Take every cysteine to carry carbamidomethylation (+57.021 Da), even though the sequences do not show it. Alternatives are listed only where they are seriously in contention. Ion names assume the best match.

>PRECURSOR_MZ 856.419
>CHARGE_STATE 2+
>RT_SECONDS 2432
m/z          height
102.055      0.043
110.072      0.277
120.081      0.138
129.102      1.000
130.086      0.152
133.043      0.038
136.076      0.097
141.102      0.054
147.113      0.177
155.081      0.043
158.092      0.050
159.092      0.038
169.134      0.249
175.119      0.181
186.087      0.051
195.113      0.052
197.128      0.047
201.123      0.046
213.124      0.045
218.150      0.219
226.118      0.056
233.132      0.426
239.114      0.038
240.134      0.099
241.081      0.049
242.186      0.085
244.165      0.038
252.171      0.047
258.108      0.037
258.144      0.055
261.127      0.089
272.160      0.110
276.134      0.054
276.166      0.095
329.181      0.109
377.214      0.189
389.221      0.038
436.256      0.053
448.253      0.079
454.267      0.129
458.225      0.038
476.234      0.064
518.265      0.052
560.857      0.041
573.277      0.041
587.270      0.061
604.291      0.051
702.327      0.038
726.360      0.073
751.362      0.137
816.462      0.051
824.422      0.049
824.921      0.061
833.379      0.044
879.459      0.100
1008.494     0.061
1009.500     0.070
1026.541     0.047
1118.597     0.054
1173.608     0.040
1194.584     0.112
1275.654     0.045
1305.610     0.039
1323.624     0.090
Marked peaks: {"147.113": "y1", "218.150": "y2", "476.234": "y4", "604.291": "y5", "751.362": "y6", "879.459": "y7", "1008.494": "y8", "1194.584": "y9", "1323.624": "y10", "726.360": "y11^2", "261.127": "b2", "389.221": "b3", "518.265": "b4", "833.379": "b6", "129.102": "y1-H2O", "130.086": "y1-NH3", "201.123": "y2-NH3", "329.181": "y3-H2O", "458.225": "y4-H2O", "587.270": "y5-NH3", "1305.610": "y10-H2O", "197.128": "b2-CH4SO", "454.267": "b4-CH4SO", "233.132": "a2", "824.422": "prec-CH4SO^2", "102.055": "immonium E", "120.081": "immonium F", "159.092": "immonium W", "824.921": "prec-CH4SO^2 isotope", "1009.500": "y8 isotope"}
Sequence: M[Oxidation]LKEWEKFQEEAK
Match confidence: 99%
Mods: oxidation on M1
Calculated mass: 1710.8287 Da
Share of listed intensity explained: 59%
Bond coverage: 10 of 12
From protein: Threonine--tRNA ligase 1, cytoplasmic (TARS1, P26639)
Position in protein: 307-319
Order taken from the database: M1-L2

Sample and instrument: Sample origin: Homo sapiens. The study profiles proteomes of primary human endothelial cells and fibroblasts activated with interleukin 1-beta, fractionated into secreted, cytoplasmic and nuclear proteins, to define cell type-specific inflammatory signatures. This dataset holds the cytoplasmic fraction of untreated (control) normal human dermal fibroblasts, with biological and technical replicates. Conditions of this sample: material: primary fibroblasts; treatment: untreated control; extract: cytoplasmic fraction; method: LC-MS/MS data-dependent, Q Exactive, label-free. Peptides were generated by digestion with trypsin. Fragmentation = HCD.